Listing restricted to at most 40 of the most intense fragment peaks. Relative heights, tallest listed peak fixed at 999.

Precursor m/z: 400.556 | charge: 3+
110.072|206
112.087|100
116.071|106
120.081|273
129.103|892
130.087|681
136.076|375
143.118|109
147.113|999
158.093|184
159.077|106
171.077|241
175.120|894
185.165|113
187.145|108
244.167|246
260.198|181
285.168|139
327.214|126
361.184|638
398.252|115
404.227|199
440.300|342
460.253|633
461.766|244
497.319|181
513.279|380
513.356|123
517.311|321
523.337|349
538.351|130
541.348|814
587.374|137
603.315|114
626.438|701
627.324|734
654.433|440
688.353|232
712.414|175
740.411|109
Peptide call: RQLDNIVGER, very high
Modifications: none; Elemental formula: C49H86N18O17; Monoisotopic mass: 1198.6418 Da; Matched intensity: 31%; Bond coverage: 7 of 9; Source protein: Keratin, type II cytoskeletal 6B (KRT6B, P04259); Residues: 223-232; Protein's organism: Homo sapiens
Peak annotations: 112.087 [R-NH3 immonium] | 158.093 [y1-NH3] | 175.120 [y1] | 285.168 [b2] | 361.184 [y3] | 398.252 [b3] | 460.253 [y4] | 513.279 [b4] | 627.324 [b5] | 712.414 [a6] | 740.411 [b6]

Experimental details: The sample originates from Homo sapiens. The study asks how the expression level of the dominant keratin 14 R125P mutation, which causes epidermolysis bullosa simplex, reshapes the adhesome and matrisome. Integrin adhesion complexes were isolated from isogenic human keratinocyte lines expressing defined ratios of wild-type and mutant K14 and quantified by label-free spectral-count proteomics. Recorded for this sample: material: integrin adhesion complexes from keratinocytes; time: 72 h culture; extract: DTBP-crosslinked integrin adhesion complex isolation, in-gel trypsin digestion. The sample was digested using trypsin. Measurements were performed with Q Exactive HF as the instrument.